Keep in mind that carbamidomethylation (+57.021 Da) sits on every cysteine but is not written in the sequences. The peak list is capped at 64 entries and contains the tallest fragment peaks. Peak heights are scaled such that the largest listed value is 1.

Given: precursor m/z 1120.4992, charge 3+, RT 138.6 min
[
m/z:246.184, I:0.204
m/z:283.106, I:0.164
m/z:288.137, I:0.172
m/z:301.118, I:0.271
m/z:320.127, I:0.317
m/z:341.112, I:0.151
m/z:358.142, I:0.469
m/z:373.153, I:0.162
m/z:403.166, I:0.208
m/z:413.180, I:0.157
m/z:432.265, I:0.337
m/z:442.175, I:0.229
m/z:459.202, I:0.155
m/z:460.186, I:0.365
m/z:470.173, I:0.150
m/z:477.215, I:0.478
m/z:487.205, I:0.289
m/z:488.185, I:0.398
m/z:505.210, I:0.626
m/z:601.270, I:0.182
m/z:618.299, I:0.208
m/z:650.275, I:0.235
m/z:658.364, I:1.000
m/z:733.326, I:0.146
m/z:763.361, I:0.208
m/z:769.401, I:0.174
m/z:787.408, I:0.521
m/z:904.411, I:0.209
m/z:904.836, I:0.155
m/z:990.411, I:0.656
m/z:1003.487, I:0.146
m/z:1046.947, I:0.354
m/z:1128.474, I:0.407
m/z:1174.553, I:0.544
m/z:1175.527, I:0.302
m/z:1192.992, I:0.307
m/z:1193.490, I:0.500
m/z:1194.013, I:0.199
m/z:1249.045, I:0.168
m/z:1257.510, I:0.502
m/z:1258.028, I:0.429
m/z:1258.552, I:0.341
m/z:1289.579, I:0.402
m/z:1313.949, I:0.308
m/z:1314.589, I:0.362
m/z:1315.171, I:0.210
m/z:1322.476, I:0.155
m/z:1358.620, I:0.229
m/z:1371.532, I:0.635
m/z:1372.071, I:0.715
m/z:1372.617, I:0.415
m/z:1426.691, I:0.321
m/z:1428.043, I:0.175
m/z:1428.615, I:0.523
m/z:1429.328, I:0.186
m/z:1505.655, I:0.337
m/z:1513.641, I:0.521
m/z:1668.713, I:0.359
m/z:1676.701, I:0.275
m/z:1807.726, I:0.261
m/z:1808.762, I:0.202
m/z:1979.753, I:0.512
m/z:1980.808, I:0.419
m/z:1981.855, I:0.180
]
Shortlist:
1. NADGFIDLEEYIGDMYSHDGNTDEPEWVK (very strong, 99%)
Elemental formula: C147H207N35O54S; Precursor error: +15.2 ppm; Bond coverage: 20 of 28; Source protein: Calumenin (CALU, O43852); Species: Homo sapiens; Precursor neutral mass: 3358.476 Da; Stretches of unproven order: N1-D3, G13-D14, S17-H18, G20-N21, T22-D23, P25-E26, V28-K29
Explained peaks: 246.184 -> y(2) | 283.106 -> b(3)-H2O | 301.118 -> b(3) | 320.127 -> int(DGF) | 341.112 -> b(4)-NH3 | 358.142 -> b(4) | 432.265 -> y(3) | 477.215 -> a(5) | 487.205 -> b(5)-H2O | 488.185 -> b(5)-NH3 | 505.210 -> b(5) | 601.270 -> b(6)-NH3 | 618.299 -> b(6) | 658.364 -> y(5) | 733.326 -> b(7) | 769.401 -> y(6)-H2O | 787.408 -> y(6) | 904.411 -> y(15)²⁺ | 990.411 -> y(17)²⁺ | 1003.487 -> y(8) | 1046.947 -> y(18)²⁺ | 1128.474 -> y(19)²⁺ | 1174.553 -> y(10) | 1192.992 -> y(20)²⁺ | 1193.490 -> y(20)²⁺ isotope | 1249.045 -> y(21)-NH3²⁺ | 1257.510 -> y(21)²⁺ | 1289.579 -> y(11) | 1513.641 -> y(13) | 1676.701 -> y(14) | 1807.726 -> y(15)

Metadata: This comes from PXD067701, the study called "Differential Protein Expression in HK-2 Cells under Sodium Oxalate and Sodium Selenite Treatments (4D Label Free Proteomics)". Taxonomy: Homo sapiens. Digestion was done with trypsin. Peptides were fragmented with HCD and the spectra were recorded on Q Exactive.